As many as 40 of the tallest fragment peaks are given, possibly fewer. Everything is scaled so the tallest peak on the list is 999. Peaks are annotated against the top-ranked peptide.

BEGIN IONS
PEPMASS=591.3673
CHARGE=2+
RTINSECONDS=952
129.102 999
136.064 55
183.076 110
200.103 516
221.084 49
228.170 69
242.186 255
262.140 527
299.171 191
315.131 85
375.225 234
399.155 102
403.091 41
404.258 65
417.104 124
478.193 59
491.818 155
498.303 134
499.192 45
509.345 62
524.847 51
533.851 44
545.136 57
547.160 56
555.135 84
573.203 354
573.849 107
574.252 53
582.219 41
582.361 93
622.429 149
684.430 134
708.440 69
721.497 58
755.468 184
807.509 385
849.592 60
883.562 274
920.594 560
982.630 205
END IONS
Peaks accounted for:
mz,ion
262.140,y2
375.225,y3
684.430,y6
755.468,y7
883.562,y8
982.630,y9
491.818,y9^2
200.103,b2
299.171,b3
498.303,b5
708.440,b7
807.509,b8
404.258,b8^2
920.594,b9
524.847,b10^2
183.076,b2-NH3
582.361,prec-H2O^2
228.170,VK internal
242.186,LK internal
Sequence: AQVKAPLVLKD, 0.99
Formula: C54H96N14O15
Calculated monoisotopic mass: 1180.7180 Da
Matched intensity: 61%
Bonds covered: 8 of 10
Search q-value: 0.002
Taxon: Homo sapiens
Observed mass: 1180.720 Da

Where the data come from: Sampled organism(s): Homo sapiens. Sample conditions: strain: A375; material: melanoma cells; extract: MHC class I immunopeptides (mild acid elution); method: Orbitrap Astral, data dependent acquisition. No enzymatic digestion preceded the measurement of these peptides. These are HCD spectra.